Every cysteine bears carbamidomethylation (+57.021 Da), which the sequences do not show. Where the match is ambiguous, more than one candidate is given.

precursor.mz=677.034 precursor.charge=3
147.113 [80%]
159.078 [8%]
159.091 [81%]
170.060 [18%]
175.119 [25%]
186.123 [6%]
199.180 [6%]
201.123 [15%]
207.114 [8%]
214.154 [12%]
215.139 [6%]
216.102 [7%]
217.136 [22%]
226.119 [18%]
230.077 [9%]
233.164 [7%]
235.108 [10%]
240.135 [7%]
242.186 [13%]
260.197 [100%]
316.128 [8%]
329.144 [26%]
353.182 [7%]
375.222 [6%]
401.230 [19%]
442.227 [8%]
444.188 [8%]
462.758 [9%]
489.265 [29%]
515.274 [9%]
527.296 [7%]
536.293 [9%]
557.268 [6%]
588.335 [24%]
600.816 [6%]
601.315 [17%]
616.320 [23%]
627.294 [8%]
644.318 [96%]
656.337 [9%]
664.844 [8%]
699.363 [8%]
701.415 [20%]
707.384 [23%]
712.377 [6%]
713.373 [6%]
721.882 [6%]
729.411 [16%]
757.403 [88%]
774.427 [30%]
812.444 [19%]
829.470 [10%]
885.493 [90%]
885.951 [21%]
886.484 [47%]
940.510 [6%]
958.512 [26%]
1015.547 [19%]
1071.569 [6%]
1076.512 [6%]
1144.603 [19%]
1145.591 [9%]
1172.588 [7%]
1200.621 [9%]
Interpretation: MIRNEIKWEQIVNDIK, 99%
Modifications: none
Formula: C90H149N25O26S
Calculated monoisotopic mass: 2028.0826 Da
Matched intensity: 73%
Cleavages seen: 13 of 15
Observed mass: 2028.080 Da
Residues the ladder does not order: M1-R3
What each peak is: y1 at 147.113 | y2 at 260.197 | y3 at 375.222 | y4 at 489.265 | y5 at 588.335 | y6 at 701.415 | y7 at 829.470 | y8 at 958.512 | y9 at 1144.603 | b3 at 401.230 | b3²⁺ at 201.123 | b4 at 515.274 | b5 at 644.318 | b6 at 757.403 | b7 at 885.493 | b8 at 1071.569 | b8²⁺ at 536.293 | b9 at 1200.621 | b9²⁺ at 600.816 | b10²⁺ at 664.844 | y2-H2O at 242.186 | y7-NH3 at 812.444 | y8-H2O at 940.510 | b5-NH3 at 627.294 | b8-H2O²⁺ at 527.296 | b10-NH3²⁺ at 656.337 | b11-H2O²⁺ at 712.377 | a2 at 217.136 | a5 at 616.320 | a6 at 729.411 | ND internal at 230.077 | WE internal at 316.128 | VND internal at 329.144 | IVND internal at 442.227 | WEQ internal at 444.188 | WEQI internal at 557.268 | imm W at 159.091

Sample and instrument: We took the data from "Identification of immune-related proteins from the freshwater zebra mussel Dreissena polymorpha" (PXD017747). The sample originates from Dreissena polymorpha. Cleavage enzyme: trypsin. The data come from Q Exactive HF.